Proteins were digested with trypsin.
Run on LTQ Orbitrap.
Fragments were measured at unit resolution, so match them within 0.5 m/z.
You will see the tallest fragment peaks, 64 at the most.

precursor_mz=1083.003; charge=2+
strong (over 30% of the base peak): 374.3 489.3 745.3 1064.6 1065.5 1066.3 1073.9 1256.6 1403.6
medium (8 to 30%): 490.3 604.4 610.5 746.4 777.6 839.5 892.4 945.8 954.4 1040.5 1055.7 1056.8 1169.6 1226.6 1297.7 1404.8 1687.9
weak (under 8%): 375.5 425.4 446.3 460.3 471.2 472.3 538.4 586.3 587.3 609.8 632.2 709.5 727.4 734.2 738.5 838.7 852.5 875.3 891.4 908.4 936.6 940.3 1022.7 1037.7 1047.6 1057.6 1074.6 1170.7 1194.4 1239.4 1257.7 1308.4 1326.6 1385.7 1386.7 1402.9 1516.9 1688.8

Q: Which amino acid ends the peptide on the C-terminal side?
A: Arginine, R.

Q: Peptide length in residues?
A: 19 residues.

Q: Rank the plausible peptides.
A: QFSDGNIFSNTDTQGQLMR[Label:13C(6)], probability 99%

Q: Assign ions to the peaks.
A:
745.3: b7-NH3
1403.6: y12
1256.6: y11
1073.9: prec-H2O++
1404.8: y12 isotope
839.5: y7
610.5: y5
1169.6: y10
954.4: y8
1687.9: y15
1055.7: y9
892.4: b8-NH3
746.4: b7-NH3 isotope
945.8: y17++
1386.7: y12-NH3
1257.7: y11 isotope
1688.8: y15 isotope
1516.9: y13
460.3: b4-H2O
891.4: b8-H2O
738.5: y6
1194.4: b11-NH3
425.4: y3
1385.7: y12-H2O
1326.6: b12
632.2: b6-NH3
1170.7: y10 isotope
1037.7: y9-H2O

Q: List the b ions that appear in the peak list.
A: b12.